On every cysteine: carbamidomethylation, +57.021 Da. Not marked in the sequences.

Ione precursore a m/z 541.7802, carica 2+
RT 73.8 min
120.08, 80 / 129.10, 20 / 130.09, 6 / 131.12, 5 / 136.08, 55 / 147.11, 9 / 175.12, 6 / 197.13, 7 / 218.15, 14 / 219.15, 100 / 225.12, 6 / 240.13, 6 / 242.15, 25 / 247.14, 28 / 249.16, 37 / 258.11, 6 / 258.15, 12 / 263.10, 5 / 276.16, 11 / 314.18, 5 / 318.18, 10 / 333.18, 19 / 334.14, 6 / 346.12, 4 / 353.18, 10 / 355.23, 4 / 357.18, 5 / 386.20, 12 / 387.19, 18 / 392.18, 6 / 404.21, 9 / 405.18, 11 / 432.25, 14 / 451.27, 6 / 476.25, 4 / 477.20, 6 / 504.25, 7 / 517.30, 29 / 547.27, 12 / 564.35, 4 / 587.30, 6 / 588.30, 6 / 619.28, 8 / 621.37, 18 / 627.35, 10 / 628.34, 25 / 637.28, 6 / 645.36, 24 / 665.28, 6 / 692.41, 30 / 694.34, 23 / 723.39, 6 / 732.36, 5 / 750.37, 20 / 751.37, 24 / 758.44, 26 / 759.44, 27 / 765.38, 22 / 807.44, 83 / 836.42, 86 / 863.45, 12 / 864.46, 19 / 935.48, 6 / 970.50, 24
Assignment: FVAAFDVDAK 99%
Chemical formula: C51H75N11O15
Calculated mass: 1081.5444 Da
Backbone bonds with an ion: 9 of 9
Protein match: Inositol-3-phosphate synthase (ino1, P9WKI1)
Position in protein: 64-73
Precursor neutral mass: 1081.546 Da
Order not fixed by the main ion series: none
Peak labels: a2 (219.15) | y8 (836.42) | immonium F (120.08) | b2 (247.14) | internal VAA (242.15) | y6 (694.34) | y7 (765.38) | y1-H2O (129.10) | y3 (333.18) | y4 (432.25) | y2 (218.15) | y5 (547.27) | internal AAFD (405.18) | b3 (318.18) | y1 (147.11) | y9 (935.48) | internal FDVD (477.20) | internal AFD (334.14) | y1-NH3 (130.09)
Another precursor seems to contribute: IKESEYLLQLQEK, 3+, precursor 540.97. Ions: y2 (276.16) | y3 (404.21) | y4 (517.30) | b5 (587.30) | y5 (645.36) | b6 (750.37) | y6 (758.44) | b7 (863.45)

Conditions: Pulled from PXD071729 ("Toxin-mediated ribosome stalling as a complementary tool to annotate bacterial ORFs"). This one is from Mycobacterium tuberculosis H37Rv. Digestion of the proteins employed trypsin. Data acquired on Orbitrap Eclipse.